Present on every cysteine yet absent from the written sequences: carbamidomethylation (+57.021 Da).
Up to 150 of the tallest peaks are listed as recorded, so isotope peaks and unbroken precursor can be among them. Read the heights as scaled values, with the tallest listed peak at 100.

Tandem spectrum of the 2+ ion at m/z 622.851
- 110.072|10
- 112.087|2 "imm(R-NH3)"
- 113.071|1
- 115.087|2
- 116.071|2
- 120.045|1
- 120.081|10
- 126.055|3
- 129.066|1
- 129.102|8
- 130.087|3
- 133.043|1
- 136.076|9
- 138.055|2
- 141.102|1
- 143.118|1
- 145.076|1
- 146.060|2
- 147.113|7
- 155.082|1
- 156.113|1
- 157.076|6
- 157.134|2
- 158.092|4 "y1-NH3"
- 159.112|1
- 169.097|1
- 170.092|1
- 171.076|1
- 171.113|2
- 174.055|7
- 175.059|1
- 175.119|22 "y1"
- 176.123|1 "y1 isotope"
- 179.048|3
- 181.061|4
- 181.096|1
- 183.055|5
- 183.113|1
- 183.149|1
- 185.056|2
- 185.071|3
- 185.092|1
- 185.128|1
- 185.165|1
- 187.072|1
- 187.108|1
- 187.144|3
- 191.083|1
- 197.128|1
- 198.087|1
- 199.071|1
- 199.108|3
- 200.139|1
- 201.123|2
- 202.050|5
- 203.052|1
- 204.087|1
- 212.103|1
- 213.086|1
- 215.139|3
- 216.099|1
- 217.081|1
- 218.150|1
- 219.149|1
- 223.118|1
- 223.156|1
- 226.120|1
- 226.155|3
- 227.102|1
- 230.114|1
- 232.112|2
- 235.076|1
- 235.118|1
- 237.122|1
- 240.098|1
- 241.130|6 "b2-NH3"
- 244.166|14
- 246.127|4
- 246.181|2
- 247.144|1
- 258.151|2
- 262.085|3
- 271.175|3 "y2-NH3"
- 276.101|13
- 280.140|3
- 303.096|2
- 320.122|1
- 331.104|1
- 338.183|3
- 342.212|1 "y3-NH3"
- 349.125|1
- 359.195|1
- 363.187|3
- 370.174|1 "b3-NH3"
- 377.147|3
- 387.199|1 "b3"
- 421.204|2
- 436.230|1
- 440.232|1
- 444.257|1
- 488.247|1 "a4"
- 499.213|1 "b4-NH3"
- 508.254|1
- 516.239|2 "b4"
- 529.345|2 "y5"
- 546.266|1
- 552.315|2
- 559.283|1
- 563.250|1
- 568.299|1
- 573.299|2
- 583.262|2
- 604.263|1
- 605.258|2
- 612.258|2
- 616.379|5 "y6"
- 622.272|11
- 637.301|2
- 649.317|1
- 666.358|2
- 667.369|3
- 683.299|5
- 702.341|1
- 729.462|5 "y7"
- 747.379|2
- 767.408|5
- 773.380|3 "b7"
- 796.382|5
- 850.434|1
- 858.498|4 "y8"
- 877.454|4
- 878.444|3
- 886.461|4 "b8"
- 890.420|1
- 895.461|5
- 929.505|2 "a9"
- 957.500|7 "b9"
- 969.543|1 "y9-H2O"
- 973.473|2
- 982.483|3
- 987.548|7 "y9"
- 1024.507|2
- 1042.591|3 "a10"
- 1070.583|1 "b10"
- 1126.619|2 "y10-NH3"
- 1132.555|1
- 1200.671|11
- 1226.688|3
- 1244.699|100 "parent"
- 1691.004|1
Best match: TREELSGLAIR
Chance of being right: 0.99
Other candidates: none
Mods: none
Share of listed intensity explained: 38%
Measured neutral mass: 1243.687 Da
Order not fixed by the main ion series: T1-R2

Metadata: Organisms in this study: Spodoptera frugiperda and Trichoplusia ni. Conditions of this sample: strain: Sf21; material: cells; extract: tryptic peptides, high pH reversed-phase prefractionated; method: MaxQuant Andromeda peak list, HCD FTMS. Digestion protease: trypsin. Multiply charged fragments may be listed at their singly charged m/z, since the data were charge-deconvoluted.